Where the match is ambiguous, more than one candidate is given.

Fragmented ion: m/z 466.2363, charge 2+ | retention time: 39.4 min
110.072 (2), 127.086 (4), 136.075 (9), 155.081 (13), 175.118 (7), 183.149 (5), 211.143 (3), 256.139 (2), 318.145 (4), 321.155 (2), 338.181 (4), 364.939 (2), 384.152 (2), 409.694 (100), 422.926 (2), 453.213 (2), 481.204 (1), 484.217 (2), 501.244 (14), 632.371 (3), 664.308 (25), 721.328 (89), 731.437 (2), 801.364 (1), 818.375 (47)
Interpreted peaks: 175.118 y1 +R; 338.181 y2 +Y; 501.244 y3 +Y; 664.308 y4 +Y; 721.328 y5 +G; 818.375 y6 +P; 409.694 y6²⁺; 211.143 b2 +IP; 321.155 y2-NH3; 484.217 y3-NH3; 183.149 a2; 127.086 PG-CO internal; 155.081 PG internal; 318.145 PGY internal; 384.152 GYY internal; 481.204 PGYY internal; 136.075 Y immonium
Assignment: IPGYYYR
How sure: fair
Lower-ranked matches: LPGYYYR, speculative
I/L variants: identical fragment masses.

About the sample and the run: Species of origin: Homo sapiens. The method of fragmentation was HCD.